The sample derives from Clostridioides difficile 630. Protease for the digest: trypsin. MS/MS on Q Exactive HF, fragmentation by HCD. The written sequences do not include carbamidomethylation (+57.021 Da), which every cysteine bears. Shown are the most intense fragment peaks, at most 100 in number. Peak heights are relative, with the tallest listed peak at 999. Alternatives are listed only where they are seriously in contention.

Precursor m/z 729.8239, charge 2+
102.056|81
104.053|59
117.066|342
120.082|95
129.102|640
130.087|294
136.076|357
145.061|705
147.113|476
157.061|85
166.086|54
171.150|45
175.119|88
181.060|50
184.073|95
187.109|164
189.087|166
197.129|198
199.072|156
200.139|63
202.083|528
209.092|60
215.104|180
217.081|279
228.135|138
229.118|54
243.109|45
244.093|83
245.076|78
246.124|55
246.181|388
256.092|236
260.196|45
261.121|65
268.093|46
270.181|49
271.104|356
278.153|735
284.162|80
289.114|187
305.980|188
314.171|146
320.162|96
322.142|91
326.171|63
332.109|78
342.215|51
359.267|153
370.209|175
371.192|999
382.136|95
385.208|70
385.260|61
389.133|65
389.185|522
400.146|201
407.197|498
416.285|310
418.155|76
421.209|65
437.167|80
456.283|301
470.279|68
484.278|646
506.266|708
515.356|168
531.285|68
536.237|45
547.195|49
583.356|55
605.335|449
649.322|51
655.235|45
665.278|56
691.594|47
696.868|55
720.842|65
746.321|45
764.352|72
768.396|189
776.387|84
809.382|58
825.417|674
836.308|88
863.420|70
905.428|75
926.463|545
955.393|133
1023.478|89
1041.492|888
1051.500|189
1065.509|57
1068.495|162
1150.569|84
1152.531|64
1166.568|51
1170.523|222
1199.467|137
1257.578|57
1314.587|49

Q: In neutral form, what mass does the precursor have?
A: It comes to 1457.633 Da, via (m/z − 1.00728) × 2.

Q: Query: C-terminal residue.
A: Residue: lysine (K).

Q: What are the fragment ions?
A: 147.113 = y1 +K | 278.153 = y2 +M | 407.197 = y3 +E | 506.266 = y4 +V | 605.335 = y5 +V | 768.396 = y6 +Y | 825.417 = y7 +G | 926.463 = y8 +T | 1041.492 = y9 +D | 1170.523 = y10 +E | 1257.578 = y11 +S | 1314.587 = y12 +G | 145.061 = b2 +SG | 202.083 = b3 +G | 289.114 = b4 +S | 418.155 = b5 +E | 129.102 = y1-H2O | 130.087 = y1-NH3 | 389.185 = y3-H2O | 1023.478 = y9-H2O | 1152.531 = y10-H2O | 184.073 = b3-H2O | 271.104 = b4-H2O | 400.146 = b5-H2O | 836.308 = b9-H2O | 117.066 = a2 | 261.121 = a4 | 189.087 = internal SE-CO | 199.072 = internal SE-H2O | 217.081 = internal SE | 229.118 = internal VE | 245.076 = internal ED | 320.162 = internal GYV | 322.142 = internal TGY | 332.109 = internal SED | 389.133 = internal GSED | 421.209 = internal TGYV | 437.167 = internal DTGY | 102.056 = E immonium | 104.053 = M immonium | 136.076 = Y immonium

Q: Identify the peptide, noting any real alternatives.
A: SGGSEDTGYVVEMK
Assignment confidence: confident, 99%